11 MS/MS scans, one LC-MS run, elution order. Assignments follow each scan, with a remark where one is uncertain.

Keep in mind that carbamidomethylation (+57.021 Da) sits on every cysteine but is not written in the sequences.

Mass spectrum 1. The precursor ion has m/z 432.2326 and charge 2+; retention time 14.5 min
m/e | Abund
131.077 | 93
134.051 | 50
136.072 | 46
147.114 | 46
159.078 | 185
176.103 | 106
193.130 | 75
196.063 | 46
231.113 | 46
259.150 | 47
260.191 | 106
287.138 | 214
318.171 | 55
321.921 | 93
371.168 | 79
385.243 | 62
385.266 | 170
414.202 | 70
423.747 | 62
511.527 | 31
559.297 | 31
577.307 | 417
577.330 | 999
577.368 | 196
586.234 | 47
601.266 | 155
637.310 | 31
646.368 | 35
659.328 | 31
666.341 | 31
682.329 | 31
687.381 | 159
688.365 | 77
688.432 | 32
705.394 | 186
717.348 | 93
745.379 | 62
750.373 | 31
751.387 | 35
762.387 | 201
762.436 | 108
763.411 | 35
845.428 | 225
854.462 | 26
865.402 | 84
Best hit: TGQPGYLK 0.60
Fragment assignments:
147.114	y1 +K
577.330	y5
705.394	y6 +Q
159.078	b2 +TG
287.138	b3 +Q
717.348	b7
688.365	y6-NH3
745.379	y7-NH3

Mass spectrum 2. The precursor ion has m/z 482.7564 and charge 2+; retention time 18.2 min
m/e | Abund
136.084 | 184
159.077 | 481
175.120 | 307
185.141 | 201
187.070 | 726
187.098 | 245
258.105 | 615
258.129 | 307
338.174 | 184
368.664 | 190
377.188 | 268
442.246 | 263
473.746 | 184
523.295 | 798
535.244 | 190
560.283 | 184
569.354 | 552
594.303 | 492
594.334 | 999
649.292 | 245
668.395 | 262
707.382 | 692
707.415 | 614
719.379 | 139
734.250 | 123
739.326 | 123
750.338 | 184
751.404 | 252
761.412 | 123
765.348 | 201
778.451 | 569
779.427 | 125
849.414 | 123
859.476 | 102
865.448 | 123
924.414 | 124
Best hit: DAALAAAYAK 0.90
Fragment assignments:
523.295	y5
594.334	y6 +A
707.415	y7 +L
778.451	y8 +A
187.070	b2 +DA
258.105	b3 +A
761.412	y8-NH3
159.077	a2
473.746	parent-H2O^2
377.188	int. AAAY

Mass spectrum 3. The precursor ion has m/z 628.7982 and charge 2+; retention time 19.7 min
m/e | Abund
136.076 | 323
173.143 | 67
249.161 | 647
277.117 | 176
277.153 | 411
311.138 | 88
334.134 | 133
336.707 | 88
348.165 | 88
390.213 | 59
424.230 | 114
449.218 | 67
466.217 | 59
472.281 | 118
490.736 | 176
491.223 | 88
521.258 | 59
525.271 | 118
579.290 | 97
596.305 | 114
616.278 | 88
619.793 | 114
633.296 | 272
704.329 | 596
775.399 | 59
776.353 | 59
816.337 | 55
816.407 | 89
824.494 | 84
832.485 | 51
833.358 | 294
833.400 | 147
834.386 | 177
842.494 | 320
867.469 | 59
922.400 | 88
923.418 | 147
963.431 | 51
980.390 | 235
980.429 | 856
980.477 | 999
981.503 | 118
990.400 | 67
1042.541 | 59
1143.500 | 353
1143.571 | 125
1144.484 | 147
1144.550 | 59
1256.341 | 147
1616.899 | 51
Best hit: IYFEANETNR 0.99
Fragment assignments:
390.213	y3 +TNR
633.296	y5 +NE
704.329	y6 +A
980.429	y8 +FE
1143.500	y9 +Y
277.153	b2 +IY
424.230	b3 +F
616.278	y5-NH3
816.337	y7-NH3
963.431	y8-NH3
249.161	a2
619.793	parent-H2O^2
277.117	int. FE
311.138	int. YF
136.076	imm. Y

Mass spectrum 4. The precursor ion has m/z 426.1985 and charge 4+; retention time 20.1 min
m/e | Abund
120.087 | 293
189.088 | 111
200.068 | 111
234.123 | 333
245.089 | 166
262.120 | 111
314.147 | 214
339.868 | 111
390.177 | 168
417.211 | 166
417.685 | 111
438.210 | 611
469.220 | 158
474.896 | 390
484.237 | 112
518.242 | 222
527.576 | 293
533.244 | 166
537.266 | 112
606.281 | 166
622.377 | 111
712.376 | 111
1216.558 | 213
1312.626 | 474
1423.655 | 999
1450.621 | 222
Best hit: NFQPTEHLEHM[+15.9949]FR 0.90
Fragment assignments:
469.220	y3 +M[+15.9949]FR
606.281	y4 +H
1312.626	y10
438.210	y10^3
262.120	b2 +NF
390.177	b3 +Q
484.237	b8^2
1423.655	y11-NH3
245.089	b2-NH3
1216.558	b10-NH3
234.123	a2

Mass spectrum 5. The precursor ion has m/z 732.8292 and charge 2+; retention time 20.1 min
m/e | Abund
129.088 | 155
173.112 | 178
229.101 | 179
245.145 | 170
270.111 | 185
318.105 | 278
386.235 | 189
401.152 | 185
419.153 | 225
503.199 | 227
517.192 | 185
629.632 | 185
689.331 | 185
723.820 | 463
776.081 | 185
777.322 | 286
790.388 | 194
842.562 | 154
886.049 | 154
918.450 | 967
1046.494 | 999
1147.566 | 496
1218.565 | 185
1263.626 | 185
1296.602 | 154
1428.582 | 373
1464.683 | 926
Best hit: MDATQEEIEEAAK 0.90
Fragment assignments:
918.450	y8
1046.494	y9 +Q
1147.566	y10 +T
1218.565	y11 +A
318.105	b3 +MDA
419.153	b4 +T
401.152	b4-H2O
723.820	parent-H2O^2

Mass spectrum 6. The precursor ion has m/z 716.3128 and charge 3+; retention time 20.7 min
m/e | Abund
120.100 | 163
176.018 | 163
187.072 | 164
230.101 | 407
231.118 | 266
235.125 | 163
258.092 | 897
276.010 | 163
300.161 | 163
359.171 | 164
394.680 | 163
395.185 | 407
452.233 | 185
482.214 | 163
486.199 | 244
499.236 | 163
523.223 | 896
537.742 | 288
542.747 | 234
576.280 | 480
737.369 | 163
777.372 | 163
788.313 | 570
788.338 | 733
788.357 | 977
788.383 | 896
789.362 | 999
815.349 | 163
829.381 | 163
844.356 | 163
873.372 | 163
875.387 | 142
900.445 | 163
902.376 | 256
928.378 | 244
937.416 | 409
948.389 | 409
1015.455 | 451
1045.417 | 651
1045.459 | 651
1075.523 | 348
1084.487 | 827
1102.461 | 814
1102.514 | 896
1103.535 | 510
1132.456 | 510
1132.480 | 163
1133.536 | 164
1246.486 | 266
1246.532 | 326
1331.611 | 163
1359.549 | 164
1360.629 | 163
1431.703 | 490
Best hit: ICEGFHASISPCPDSQADR 0.90
Fragment assignments:
576.280	y5
788.357	y7 +PD
394.680	y7^2
948.389	y8 +C
1045.417	y9 +P
523.223	y9^2
1132.480	y10 +S
937.416	y17^2
815.349	b7
902.376	b8 +S
1015.455	b9 +I
1102.514	b10 +S
499.236	b9-H2O^2
1084.487	b10-H2O
542.747	b10-H2O^2
789.362	y7 13C

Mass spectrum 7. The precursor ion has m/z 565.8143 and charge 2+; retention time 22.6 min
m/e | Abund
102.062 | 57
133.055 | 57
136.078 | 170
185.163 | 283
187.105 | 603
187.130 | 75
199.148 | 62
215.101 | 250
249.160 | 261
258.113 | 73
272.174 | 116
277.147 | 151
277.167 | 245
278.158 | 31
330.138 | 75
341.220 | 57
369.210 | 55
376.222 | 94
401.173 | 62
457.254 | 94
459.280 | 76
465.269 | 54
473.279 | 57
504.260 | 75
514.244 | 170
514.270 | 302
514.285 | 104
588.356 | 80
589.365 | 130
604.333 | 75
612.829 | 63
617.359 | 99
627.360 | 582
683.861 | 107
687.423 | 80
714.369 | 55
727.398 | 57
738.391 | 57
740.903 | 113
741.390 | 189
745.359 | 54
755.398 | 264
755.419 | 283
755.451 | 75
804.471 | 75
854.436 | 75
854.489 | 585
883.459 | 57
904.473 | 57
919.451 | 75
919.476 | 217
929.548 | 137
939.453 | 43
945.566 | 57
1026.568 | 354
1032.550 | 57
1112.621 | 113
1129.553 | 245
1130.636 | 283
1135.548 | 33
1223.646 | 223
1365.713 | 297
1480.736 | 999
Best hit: LYVQLGANPR 0.99
Fragment assignments:
272.174	y2 +PR
457.254	y4 +AN
514.270	y5 +G
627.360	y6 +L
755.419	y7 +Q
854.489	y8 +V
376.222	b3 +LYV
617.359	b5 +QL
738.391	y7-NH3
249.160	a2
1130.636	parent
341.220	int. VQL
136.078	imm. Y

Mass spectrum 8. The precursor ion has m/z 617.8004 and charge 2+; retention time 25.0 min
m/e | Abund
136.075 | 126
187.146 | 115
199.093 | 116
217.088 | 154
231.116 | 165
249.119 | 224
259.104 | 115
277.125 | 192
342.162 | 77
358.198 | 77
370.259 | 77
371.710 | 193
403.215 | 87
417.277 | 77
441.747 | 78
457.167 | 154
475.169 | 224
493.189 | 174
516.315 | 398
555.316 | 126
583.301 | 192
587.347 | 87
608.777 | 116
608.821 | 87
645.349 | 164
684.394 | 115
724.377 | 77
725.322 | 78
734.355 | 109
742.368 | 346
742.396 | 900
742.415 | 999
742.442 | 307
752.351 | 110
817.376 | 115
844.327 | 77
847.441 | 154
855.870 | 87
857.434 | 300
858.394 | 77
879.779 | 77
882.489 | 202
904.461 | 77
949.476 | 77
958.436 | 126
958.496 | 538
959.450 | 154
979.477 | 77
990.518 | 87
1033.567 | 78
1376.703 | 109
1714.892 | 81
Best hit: EFTDPELLDR 0.99
Fragment assignments:
516.315	y4
645.349	y5 +E
742.415	y6 +P
371.710	y6^2
857.434	y7 +D
958.496	y8 +T
493.189	b4
259.104	b2-H2O
249.119	a2

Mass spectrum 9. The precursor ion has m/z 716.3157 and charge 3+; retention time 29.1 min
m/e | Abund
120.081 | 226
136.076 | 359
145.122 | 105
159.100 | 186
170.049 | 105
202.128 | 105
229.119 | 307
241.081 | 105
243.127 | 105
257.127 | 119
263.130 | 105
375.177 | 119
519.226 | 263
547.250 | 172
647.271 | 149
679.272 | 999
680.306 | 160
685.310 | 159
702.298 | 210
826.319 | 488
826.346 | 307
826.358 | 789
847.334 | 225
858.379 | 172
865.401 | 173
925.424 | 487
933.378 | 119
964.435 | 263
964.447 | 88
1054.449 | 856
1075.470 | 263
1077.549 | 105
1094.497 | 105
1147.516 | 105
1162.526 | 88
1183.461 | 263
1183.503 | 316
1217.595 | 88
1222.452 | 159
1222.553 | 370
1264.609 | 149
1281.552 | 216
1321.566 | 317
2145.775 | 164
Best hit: QDAGQTTYVEEVFCNETR 0.90
Fragment assignments:
679.272	y5
826.346	y6 +F
925.424	y7 +V
1054.449	y8 +E
1183.503	y9 +E
702.298	b7
964.435	b9 +YV
1321.566	b12 +EEV
519.226	y8-NH3^2
847.334	b8-H2O
1075.470	b10-H2O
120.081	imm. F
136.076	imm. Y

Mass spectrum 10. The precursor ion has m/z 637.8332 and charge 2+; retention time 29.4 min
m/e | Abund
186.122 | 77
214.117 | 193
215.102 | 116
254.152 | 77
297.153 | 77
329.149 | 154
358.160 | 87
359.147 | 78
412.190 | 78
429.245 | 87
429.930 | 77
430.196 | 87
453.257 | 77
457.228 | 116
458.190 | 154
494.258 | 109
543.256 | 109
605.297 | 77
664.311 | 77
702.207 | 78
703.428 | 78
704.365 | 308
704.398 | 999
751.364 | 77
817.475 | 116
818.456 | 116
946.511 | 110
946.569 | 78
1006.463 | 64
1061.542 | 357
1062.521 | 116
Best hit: GGVDELPIEFAK 0.90
Fragment assignments:
494.258	y4
704.398	y6 +PI
817.475	y7 +L
946.511	y8 +E
1061.542	y9 +D
214.117	b3 +GGV
329.149	b4 +D
458.190	b5 +E
186.122	a3
215.102	int. VD
358.160	int. DEL
457.228	int. VDEL

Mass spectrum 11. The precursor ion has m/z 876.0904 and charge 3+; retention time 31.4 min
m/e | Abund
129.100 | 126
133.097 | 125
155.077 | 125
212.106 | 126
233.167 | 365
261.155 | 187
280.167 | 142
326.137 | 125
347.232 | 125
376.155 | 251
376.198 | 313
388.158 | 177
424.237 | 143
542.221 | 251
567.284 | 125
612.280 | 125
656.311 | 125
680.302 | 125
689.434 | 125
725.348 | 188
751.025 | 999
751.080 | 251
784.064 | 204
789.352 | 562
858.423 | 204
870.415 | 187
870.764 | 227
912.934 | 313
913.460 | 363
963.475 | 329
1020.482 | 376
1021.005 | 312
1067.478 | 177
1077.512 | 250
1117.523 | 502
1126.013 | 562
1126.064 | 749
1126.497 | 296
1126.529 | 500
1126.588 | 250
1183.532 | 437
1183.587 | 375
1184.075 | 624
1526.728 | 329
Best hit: LFDPNNTGQITYEHFCATLGISK 0.90
Fragment assignments:
347.232	y3 +ISK
567.284	y10^2
1526.728	y13 +TYE
912.934	y16^2 +GQI
963.475	y17^2 +T
1020.482	y18^2 +N
1077.512	y19^2 +N
1126.064	y20^2 +P
751.025	y20^3
1183.532	y21^2 +D
261.155	b2 +LF
129.100	y1-H2O
1117.523	y20-NH3^2
1183.587	b11-H2O
233.167	a2
870.415	parent-NH3^3

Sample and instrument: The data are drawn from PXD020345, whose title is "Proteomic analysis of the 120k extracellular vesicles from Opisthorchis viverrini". Material from Opisthorchis viverrini was analysed. Sample conditions: material: 120k extracellular vesicles from adult worm excretory/secretory products; medium: RPMI 1640 with 1% glucose; fraction: gel slice 1. Enzymatic digestion was performed using trypsin. The mass spectrometer was TripleTOF 6600.